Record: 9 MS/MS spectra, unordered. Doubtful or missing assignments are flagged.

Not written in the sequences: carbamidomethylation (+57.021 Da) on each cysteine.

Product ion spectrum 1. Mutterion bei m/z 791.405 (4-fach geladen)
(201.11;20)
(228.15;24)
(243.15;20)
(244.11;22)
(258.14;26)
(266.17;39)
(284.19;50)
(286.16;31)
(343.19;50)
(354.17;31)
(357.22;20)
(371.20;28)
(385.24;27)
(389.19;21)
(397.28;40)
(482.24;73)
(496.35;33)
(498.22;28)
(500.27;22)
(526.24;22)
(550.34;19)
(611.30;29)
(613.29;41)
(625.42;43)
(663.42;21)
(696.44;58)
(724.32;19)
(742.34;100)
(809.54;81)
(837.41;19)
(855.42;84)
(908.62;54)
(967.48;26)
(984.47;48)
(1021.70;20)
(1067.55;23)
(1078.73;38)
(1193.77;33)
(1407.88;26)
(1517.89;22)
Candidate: SEHQMELKTSAEGVVQDVDGLVLAEVLHK at M+1 (90%) or SEHQMELKTSAEGVVQ(deam)DVDGLVLAEVLHK (5%)
The 1 Da shift has two readings: isotope or deamidation.
Mods: none
Calculated mass: 3160.6074 Da
Protein match: Thymidine phosphorylase (TYMP, A0A671W9R7)
Location: 398-426
Neutral mass: 3161.591 Da (M+1 peak)
Order taken from the database: S1-H3, K8-Q16, D17-V18, H28-K29
Labelled peaks for the leading candidate:
266.17 y2-H2O
284.19 y2
354.17 b3
397.28 y3
482.24 b4
496.35 y4
613.29 b5
625.42 y5
696.44 y6
724.32 b6-H2O
742.34 b6
809.54 y7
837.41 b7-H2O
855.42 b7
908.62 y8
1021.70 y9
1067.55 b9-NH3
1078.73 y10
1193.77 y11
1407.88 y13
1517.89 y14-H2O

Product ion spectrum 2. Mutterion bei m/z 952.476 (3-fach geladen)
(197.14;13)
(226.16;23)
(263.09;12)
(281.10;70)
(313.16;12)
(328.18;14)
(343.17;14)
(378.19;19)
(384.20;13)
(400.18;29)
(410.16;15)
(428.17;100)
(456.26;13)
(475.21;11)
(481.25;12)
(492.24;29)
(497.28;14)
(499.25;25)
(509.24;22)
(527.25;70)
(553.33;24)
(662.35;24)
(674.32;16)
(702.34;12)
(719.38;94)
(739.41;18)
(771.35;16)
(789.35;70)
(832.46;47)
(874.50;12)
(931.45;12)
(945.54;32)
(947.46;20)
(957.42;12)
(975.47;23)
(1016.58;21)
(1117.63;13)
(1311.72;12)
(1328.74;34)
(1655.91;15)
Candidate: (fo)-HDFVFDWPKPVMPNTALIGGINCAK (90%)
Mods: formylation on the N-terminus
Calculated mass: 2854.3935 Da
Protein match: UDP-glucuronosyltransferase (UGT1A1, A0A671XNX3)
Location: 257-281
Neutral mass: 2854.406 Da
Order taken from the database: H1-D2, P8-K9, P10-M12, P13-N14, G20-I21, C23-K25
Labelled peaks:
263.09 b2-H2O
281.10 b2
378.19 y3
400.18 a3
410.16 b3-H2O
428.17 b3
475.21 y4-NH3
492.24 y4
499.25 a4
509.24 b4-H2O
527.25 b4
662.35 y6
674.32 b5
702.34 y7-NH3
719.38 y7
789.35 b6
832.46 y8
945.54 y9
957.42 b7-H2O
975.47 b7
1016.58 y10
1117.63 y11
1311.72 y13-NH3
1328.74 y13
1655.91 y16

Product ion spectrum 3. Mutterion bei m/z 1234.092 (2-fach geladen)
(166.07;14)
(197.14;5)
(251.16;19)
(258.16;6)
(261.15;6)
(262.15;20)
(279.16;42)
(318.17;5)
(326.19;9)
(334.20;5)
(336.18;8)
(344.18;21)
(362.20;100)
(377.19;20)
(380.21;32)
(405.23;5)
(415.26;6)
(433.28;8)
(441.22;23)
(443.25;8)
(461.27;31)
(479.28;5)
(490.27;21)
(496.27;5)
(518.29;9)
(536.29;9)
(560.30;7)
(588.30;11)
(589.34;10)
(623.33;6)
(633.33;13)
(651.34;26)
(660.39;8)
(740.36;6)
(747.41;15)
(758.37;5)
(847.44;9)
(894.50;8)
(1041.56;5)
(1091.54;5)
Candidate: (fo)-HITVGDPVEDFSTFFSAVIDDK (90%)
Mods: formylation on the N-terminus
Calculated mass: 2466.1591 Da
Protein match: L-glutamate gamma-semialdehyde dehydrogenase (ALDH4A1, A0A671VPN3)
Location: 155-176
Neutral mass: 2466.169 Da
Order taken from the database: P7-V8, E9-D10, F11-T13, D21-K22
Labelled peaks:
166.07 b1
251.16 a2
261.15 b2-H2O
262.15 y2
279.16 b2
362.20 b3-H2O
377.19 y3
380.21 b3
461.27 b4-H2O
479.28 b4
490.27 y4
518.29 b5-H2O
536.29 b5
589.34 y5
623.33 a6
633.33 b6-H2O
651.34 b6
660.39 y6
747.41 y7
847.44 b8
894.50 y8
1041.56 y9
1091.54 b10

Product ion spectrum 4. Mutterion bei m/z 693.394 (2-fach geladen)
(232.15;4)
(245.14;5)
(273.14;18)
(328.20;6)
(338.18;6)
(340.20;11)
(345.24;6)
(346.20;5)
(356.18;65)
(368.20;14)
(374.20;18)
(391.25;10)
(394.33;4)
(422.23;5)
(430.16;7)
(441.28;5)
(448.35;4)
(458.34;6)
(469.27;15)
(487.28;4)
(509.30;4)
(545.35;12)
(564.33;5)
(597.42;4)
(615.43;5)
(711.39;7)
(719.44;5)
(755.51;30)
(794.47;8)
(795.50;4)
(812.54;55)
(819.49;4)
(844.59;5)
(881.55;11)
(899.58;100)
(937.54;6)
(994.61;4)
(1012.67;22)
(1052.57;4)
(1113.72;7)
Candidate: (fo)-MLTLSGPLSIIGR (75%)
Neutral mass: 1384.773 Da
Labelled peaks:
232.15 y2
245.14 a2
273.14 b2
328.20 y3-NH3
345.24 y3
356.18 b3-H2O
374.20 b3
458.34 y4
469.27 b4-H2O
487.28 b4
545.35 y5
711.39 b7-NH3
755.51 y7
794.47 y8-H2O
812.54 y8
881.55 y9-H2O
899.58 y9
994.61 y10-H2O
1012.67 y10
1113.72 y11

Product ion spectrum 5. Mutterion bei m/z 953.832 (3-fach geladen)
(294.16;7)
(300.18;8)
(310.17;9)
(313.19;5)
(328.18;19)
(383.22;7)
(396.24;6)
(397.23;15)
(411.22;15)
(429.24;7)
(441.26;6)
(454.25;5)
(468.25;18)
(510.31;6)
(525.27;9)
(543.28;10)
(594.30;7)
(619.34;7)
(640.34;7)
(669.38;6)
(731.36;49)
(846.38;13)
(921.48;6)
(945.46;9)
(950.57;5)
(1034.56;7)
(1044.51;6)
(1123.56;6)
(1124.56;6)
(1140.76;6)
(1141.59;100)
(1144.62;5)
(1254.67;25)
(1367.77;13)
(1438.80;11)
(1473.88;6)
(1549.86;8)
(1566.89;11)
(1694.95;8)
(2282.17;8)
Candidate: (fo)-LWTGGPLADILQQALLPVVDHATCSR (80%)
Neutral mass: 2858.474 Da
Labelled peaks:
300.18 a2
310.17 b2-H2O
328.18 b2
411.22 b3-H2O
429.24 b3
468.25 b4-H2O
525.27 b5-H2O
543.28 b5
594.30 y5
640.34 b6
731.36 y6
846.38 y7
921.48 b9-H2O
945.46 y8
1034.56 b10-H2O
1044.51 y9
1123.56 y10-H2O
1141.59 y10
1254.67 y11
1367.77 y12
1438.80 y13
1549.86 y14-NH3
1566.89 y14
1694.95 y15

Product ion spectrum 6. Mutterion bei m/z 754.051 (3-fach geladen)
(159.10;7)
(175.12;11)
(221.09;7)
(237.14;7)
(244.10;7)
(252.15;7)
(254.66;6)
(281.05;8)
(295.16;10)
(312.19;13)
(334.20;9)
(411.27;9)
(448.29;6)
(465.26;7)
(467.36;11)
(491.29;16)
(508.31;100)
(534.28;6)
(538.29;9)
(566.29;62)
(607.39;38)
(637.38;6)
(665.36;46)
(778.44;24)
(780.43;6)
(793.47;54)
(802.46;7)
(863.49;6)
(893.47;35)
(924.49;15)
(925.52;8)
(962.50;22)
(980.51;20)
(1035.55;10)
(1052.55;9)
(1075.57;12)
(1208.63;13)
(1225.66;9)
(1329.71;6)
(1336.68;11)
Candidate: (fo)-TLWHVLDSIDQMWVPVHR (80%)
Neutral mass: 2259.131 Da
Labelled peaks:
159.10 immonium W
175.12 y1
254.66 y4++
295.16 y2-NH3
312.19 y2
411.27 y3
508.31 y4
538.29 a4 or b9-H2O++
566.29 b4
607.39 y5
637.38 a5
665.36 b5
778.44 b6
793.47 y6
893.47 b7
924.49 y7
962.50 b8-H2O
980.51 b8
1035.55 y8-NH3
1052.55 y8
1075.57 b9-H2O
1208.63 b10
1336.68 b11

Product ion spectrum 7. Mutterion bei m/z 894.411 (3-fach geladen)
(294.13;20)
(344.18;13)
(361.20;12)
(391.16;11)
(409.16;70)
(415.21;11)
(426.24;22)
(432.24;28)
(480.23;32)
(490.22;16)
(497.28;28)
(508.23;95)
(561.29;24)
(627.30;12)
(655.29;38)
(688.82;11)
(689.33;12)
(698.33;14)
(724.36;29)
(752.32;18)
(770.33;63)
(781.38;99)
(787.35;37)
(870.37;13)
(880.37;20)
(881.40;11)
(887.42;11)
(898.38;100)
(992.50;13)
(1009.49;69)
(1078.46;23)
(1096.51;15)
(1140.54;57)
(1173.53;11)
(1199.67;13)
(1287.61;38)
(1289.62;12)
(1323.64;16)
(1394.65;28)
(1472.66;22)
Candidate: (me2)-HQDVFDQPTLNAFMDLGYEAWR (90%)
Mods: dimethylation on the N-terminus
Calculated mass: 2680.2380 Da
Protein match: Fumarylacetoacetase (FAH, A0A671THW5)
Location: 76-97
Neutral mass: 2680.211 Da
Order taken from the database: H1-Q2, P8-T9, D15-L16, W21-R22
Labelled peaks:
294.13 b2
344.18 y2-NH3
361.20 y2
391.16 b3-H2O or y6++
409.16 b3
415.21 y3-NH3
432.24 y3
480.23 a4
490.22 b4-H2O
508.23 b4
561.29 y4
627.30 a5
655.29 b5
688.82 b12-H2O++
698.33 b12++
724.36 y5
752.32 b6-H2O
770.33 b6
781.38 y6
870.37 a7
880.37 b7-H2O
898.38 b7
992.50 y8-NH3
1009.49 y8
1078.46 b9-H2O or y18-H2O++
1096.51 b9
1140.54 y9
1287.61 y10
1323.64 b11
1394.65 b12
1472.66 y12

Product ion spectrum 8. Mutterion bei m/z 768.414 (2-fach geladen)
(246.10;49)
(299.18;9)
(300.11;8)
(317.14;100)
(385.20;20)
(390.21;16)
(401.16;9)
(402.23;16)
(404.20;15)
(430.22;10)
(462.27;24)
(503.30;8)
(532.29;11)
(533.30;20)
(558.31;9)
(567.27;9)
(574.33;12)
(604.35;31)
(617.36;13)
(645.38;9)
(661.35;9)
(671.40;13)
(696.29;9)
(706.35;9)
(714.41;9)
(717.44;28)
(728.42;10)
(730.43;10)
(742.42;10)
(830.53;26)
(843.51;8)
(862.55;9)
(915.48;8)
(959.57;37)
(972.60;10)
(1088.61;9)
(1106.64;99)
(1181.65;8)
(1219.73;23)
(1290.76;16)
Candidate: MNAIFEIIAASVT(fo)K (45%) or MNAIFEIIAAS(fo)VTK (45%)
Same sequence; the site is what is uncertain.
Protein match: Apolipoprotein A-I (apoa1, O42175)
Location: 246-259
Neutral mass: 1534.813 Da
Labelled peaks for the leading candidate:
246.10 b2
299.18 b3-H2O
317.14 b3
402.23 a4
430.22 b4
462.27 y4
533.30 y5
604.35 y6
706.35 b6
717.44 y7
830.53 y8
915.48 b8-NH3
959.57 y9
1088.61 y10-H2O
1106.64 y10
1219.73 y11
1290.76 y12

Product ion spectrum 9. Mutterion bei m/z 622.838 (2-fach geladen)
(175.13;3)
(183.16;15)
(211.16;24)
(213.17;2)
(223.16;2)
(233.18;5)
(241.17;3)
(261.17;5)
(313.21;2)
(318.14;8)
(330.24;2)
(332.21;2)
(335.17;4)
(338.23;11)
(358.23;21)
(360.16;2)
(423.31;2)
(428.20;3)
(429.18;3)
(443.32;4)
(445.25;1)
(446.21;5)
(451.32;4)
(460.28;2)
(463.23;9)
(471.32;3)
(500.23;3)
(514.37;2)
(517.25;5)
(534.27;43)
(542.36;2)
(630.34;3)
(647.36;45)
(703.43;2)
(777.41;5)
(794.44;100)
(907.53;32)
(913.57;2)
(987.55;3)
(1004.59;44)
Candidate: (fo)-VIPLFIAQCR (85%)
Mods: formylation on the N-terminus
Calculated mass: 1243.6747 Da
Neutral mass: 1243.661 Da
Order taken from the database: V1-I2
Labelled peaks:
175.13 y1
213.17 a2
223.16 b2-H2O
241.17 b2
318.14 y2-NH3
335.17 y2
338.23 b3
445.25 y3-H2O
446.21 y3-NH3
451.32 b4
463.23 y3
517.25 y4-NH3
534.27 y4
630.34 y5-NH3
647.36 y5
777.41 y6-NH3
794.44 y6
907.53 y7
987.55 y8-NH3
1004.59 y8

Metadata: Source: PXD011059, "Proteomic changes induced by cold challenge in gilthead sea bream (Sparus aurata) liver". Material from Sparus aurata was analysed. Protease used: trypsin. Mass spectrometer: Q-Tof Ultima. Fragment tolerance: 0.5 m/z.